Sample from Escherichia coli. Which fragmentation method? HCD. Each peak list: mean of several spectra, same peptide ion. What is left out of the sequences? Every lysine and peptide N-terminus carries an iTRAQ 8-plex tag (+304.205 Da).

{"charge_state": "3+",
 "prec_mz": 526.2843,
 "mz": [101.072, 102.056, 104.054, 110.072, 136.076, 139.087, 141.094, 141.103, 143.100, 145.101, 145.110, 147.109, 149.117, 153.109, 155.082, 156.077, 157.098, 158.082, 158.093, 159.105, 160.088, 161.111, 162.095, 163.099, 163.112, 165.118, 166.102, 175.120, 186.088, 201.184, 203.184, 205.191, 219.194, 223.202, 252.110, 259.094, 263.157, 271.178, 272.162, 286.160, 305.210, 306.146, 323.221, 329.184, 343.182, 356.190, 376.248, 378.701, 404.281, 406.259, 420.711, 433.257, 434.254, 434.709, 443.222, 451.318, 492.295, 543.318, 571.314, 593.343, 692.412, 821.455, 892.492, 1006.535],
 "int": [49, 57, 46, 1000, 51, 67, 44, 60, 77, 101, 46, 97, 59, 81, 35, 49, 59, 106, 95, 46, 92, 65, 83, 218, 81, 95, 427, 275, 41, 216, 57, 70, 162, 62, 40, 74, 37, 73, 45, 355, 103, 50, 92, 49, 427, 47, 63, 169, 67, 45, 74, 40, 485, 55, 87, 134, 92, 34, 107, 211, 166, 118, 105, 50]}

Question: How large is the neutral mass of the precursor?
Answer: Mass (neutral) 1575.831 Da, computed as (m/z − 1.00728) × 3.

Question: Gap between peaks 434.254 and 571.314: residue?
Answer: The distance between the peaks is 137.060, which fits the residue mass of histidine (H), 137.059.

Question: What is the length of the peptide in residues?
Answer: Peptide length = 11 residues.

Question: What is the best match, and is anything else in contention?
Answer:
- EHNAEVTGFIR - near certain, 99%

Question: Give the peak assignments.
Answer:
imm. H 110.072
b1 434.254
b3²⁺ 343.182
b2²⁺ 286.160
y1 175.120
y5 593.343
b4²⁺ 378.701
y6 692.412
y7 821.455
b2 571.314
y8 892.492
whole tag 305.210
y1-NH3 158.093
y4 492.295
b5²⁺ 443.222
y2-NH3 271.178
imm. E 102.056
b5-NH3²⁺ 434.709
int(TGF) 306.146
y9 1006.535
a1 406.259
int(NA) 186.088
int(HN) 252.110
a2 543.318